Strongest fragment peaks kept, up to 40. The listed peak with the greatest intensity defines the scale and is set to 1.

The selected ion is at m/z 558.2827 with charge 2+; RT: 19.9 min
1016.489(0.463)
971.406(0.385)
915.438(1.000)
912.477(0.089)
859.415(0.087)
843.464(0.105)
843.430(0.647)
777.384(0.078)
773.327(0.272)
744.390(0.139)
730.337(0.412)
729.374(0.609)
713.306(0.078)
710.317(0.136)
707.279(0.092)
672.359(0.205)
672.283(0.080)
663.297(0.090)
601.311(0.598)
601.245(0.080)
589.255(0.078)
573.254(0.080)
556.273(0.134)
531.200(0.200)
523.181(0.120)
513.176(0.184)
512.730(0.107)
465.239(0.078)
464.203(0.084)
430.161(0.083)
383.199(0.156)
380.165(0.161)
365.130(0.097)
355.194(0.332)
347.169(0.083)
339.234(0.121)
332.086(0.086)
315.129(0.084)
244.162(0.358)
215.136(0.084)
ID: VTGEGADLEPK
Estimated confidence: high, 99%
PTMs: none; Chemical formula: C47H78N12O19; Observed mass: 1114.551 Da; Residues whose order the peaks leave open: G3-E4, D7-E9, P10-K11
Marked peaks: {"y9": 915.438, "y7": 729.374, "y5": 601.311, "y10": 1016.489, "y2": 244.162, "y3-H2O": 355.194, "y6": 672.359, "int(GEGA)": 315.129}

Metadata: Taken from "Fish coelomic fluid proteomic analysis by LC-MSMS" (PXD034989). Digestion enzyme: trypsin. Run on timsTOF Pro.